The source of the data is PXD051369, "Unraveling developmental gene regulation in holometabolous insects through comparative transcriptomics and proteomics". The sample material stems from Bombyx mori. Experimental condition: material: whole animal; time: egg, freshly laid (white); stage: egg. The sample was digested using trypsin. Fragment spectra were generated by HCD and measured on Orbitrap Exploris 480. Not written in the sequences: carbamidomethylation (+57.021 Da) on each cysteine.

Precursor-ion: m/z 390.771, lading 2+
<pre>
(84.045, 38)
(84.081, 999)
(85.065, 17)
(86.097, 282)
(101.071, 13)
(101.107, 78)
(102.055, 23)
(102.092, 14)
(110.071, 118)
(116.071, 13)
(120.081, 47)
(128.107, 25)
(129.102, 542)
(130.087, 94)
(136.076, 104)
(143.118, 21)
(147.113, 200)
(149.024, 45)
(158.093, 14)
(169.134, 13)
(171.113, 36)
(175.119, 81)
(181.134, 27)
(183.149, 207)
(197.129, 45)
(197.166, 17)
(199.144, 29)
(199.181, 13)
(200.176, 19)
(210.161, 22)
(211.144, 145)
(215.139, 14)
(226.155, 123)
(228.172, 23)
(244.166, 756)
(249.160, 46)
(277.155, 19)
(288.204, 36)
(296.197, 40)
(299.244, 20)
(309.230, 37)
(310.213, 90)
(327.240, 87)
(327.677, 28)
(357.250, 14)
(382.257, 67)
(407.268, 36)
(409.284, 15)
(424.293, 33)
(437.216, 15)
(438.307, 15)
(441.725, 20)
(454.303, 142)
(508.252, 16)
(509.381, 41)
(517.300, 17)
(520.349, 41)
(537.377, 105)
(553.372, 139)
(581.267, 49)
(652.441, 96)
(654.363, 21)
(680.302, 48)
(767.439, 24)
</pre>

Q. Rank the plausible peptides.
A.
* KVVPIPK | 0.99

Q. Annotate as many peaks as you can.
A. y1 (147.113) | y2 (244.166) | y3 (357.250) | y4 (454.303) | y5 (553.372) | y6 (652.441) | b2 (228.172) | b3 (327.240) | b4 (424.293) | b5 (537.377) | y1-H2O (129.102) | y1-NH3 (130.087) | y2-H2O (226.155) | b2-H2O (210.161) | b2-NH3 (211.144) | b3-H2O (309.230) | b3-NH3 (310.213) | b4-NH3 (407.268) | b5-NH3 (520.349) | a1 (101.107) | a2 (200.176) | a3 (299.244) | a5 (509.381) | parent-NH3++ (382.257) | internal-VP-CO (169.134) | internal-VP (197.129) | internal-VV (199.144) | internal-VVP (296.197) | internal-VVPI (409.284) | immonium K-NH3 (84.081) | immonium L/I (86.097)

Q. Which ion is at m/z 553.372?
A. The ion y5 accounts for m/z 553.372: the last 5 residues (VPIPK), charge 1+.

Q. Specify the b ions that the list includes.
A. b2, b3, b4 and b5.